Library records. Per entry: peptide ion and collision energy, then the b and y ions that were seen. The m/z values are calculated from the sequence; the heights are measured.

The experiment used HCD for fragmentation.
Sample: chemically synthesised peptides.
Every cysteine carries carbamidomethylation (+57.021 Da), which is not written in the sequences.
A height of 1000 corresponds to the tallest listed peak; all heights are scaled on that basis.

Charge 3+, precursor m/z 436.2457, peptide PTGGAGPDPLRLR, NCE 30
175.119	80 = y1
199.108	80 = b2
288.203	20 = y2
313.151	10 = b4
327.724	1000 = y5(2+)
384.188	20 = b5
433.764	40 = y7(2+)
462.275	80 = y8(2+)
497.793	30 = y9(2+)
510.267	20 = b11(2+)
526.304	70 = y10(2+)
554.815	530 = y11(2+)
605.339	620 = y12(2+)
653.289	40 = b8
654.441	170 = y5
866.521	10 = y7

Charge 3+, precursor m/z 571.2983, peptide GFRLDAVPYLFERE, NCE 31
148.060	20 = y1
290.640	20 = y4(2+)
304.162	70 = y2
330.677	50 = b6(2+)
347.182	30 = y5(2+)
361.198	30 = b3
380.211	30 = b7(2+)
428.737	140 = b8(2+)
433.204	140 = y3
474.282	20 = b4
477.240	1000 = y7(2+)
510.269	20 = b9(2+)
580.273	670 = y4
589.309	230 = b5
660.346	840 = b6
693.357	740 = y5
759.415	960 = b7
856.420	370 = y6
953.473	570 = y7
1019.531	100 = b9
1132.615	10 = b10

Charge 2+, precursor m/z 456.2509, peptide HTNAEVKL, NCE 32
132.102	300 = y1
239.114	410 = b2
260.197	460 = y2
277.122	20 = b5(2+)
353.157	70 = b3
359.265	140 = y3
390.704	130 = b7(2+)
424.194	280 = b4
553.237	1000 = b5
652.305	510 = b6
673.388	60 = y6
774.436	110 = y7